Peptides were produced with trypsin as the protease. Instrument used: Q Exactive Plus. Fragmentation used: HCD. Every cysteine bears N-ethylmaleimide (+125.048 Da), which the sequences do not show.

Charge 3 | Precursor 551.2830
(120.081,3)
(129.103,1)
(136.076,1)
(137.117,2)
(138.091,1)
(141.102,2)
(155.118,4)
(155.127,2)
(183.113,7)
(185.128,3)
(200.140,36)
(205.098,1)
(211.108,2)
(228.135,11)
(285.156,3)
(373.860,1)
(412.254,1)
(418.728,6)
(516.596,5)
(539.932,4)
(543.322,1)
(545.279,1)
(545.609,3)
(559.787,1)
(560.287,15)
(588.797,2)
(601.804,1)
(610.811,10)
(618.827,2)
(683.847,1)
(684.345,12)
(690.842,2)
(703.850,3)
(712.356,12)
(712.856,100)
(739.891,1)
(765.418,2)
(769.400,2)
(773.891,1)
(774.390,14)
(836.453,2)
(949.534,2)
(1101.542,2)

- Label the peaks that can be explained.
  {"y1": 185.128, "y3": 412.254, "y6": 836.453, "y6++": 418.728, "y9++": 560.287, "y10++": 610.811, "y11++": 684.345, "y12++": 712.856, "y13++": 769.400, "b2": 228.135, "b3": 285.156, "y10-H2O++": 601.804, "y12-H2O++": 703.850, "b2-NH3": 211.108, "a2": 200.140, "parent-H2O+++": 545.279, "parent-NH3+++": 545.609, "internal-GF": 205.098, "imm F": 120.081}

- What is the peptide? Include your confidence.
  NLGFTPADR[Label:13C(6)15N(4)]EENIR[Label:13C(6)15N(4)]
Conf.: 0.99
Runners-up: nothing close

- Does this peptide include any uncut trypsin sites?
  No missed sites.

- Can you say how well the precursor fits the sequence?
  +2.6 ppm, based on a calculated m/z of 551.2816.